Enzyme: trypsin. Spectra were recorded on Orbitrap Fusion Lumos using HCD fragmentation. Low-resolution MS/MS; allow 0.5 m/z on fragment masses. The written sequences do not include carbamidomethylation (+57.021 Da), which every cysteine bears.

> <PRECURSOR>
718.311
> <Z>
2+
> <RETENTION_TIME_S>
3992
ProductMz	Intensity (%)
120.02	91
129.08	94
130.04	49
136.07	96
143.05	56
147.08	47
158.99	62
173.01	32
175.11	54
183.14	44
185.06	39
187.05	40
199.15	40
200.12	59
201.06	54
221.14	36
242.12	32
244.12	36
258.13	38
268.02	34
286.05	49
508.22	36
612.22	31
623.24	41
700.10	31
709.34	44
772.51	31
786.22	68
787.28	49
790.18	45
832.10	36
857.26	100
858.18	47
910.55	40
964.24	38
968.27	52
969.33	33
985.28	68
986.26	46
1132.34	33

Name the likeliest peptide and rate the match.
DSTFQAYDEFGR, 0.99

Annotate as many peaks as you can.
120.02 [imm. F]; 136.07 [imm. Y]; 175.11 [y1]; 286.05 [b3-H2O]; 508.22 [y4]; 623.24 [y5]; 709.34 [parent-H2O++]; 786.22 [y6]; 857.26 [y7]; 858.18 [y7 13C]; 985.28 [y8]; 986.26 [y8 13C]; 1132.34 [y9]

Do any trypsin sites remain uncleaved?
Zero missed sites.